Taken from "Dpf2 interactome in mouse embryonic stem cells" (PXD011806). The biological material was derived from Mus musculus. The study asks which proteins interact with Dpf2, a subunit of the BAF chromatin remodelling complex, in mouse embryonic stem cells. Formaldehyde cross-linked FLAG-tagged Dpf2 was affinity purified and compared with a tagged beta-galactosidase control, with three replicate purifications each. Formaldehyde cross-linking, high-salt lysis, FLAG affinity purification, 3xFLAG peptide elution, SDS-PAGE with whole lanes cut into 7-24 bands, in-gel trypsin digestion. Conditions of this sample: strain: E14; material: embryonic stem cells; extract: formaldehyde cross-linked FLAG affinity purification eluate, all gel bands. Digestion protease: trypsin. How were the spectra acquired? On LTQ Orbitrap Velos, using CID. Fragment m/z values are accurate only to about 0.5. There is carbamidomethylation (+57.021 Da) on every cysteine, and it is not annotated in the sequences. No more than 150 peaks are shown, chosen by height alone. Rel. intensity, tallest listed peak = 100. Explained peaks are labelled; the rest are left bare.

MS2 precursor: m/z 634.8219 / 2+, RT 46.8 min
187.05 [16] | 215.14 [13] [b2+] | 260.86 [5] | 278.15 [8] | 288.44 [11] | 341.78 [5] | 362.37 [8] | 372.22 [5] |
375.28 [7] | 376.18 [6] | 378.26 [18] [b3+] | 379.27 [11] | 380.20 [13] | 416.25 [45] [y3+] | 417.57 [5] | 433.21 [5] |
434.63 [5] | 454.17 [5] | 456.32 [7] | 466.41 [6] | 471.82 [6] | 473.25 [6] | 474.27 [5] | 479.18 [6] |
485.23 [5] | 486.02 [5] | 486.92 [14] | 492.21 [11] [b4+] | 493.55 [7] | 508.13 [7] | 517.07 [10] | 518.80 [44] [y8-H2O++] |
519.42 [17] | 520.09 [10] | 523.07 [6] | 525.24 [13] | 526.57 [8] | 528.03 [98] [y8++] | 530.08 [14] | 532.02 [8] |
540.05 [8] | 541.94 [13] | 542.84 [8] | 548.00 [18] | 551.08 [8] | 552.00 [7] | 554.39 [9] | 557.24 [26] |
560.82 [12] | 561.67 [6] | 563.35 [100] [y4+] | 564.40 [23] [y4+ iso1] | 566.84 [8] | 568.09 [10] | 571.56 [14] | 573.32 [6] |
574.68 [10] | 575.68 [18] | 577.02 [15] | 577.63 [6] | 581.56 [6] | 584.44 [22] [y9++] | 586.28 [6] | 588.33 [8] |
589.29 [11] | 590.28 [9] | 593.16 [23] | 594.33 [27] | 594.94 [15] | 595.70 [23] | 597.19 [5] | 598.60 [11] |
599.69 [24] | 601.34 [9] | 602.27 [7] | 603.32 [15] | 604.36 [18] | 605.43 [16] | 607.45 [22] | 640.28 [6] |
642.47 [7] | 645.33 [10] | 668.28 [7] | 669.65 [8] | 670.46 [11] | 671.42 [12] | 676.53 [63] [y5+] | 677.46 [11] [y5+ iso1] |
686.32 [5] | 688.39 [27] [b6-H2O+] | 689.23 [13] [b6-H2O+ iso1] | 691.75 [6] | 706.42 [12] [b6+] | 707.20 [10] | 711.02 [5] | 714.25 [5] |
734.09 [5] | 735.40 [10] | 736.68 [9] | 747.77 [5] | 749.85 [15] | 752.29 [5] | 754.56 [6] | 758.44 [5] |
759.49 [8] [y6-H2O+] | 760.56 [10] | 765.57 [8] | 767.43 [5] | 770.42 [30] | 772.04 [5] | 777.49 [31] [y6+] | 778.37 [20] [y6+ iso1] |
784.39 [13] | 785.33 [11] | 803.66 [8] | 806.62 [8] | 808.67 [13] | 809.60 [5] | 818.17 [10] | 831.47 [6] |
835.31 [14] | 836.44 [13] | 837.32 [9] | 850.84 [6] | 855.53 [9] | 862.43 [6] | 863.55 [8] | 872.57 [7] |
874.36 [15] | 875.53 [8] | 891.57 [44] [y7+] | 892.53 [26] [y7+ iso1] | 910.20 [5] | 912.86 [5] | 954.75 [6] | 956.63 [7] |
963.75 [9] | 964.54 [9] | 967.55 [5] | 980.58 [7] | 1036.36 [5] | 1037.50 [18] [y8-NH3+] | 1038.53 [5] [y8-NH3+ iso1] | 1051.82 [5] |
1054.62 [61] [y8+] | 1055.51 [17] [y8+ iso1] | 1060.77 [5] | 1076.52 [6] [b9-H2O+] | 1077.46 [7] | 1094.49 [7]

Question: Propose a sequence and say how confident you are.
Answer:
1. TLM(diox)NTIM(ox)QLR, 90%

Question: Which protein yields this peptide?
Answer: SWI/SNF-related matrix-associated actin-dependent regulator of chromatin subfamily A member 2 (Smarca2, Q6DIC0), residues 1009 to 1018 (shared; other genes: 1).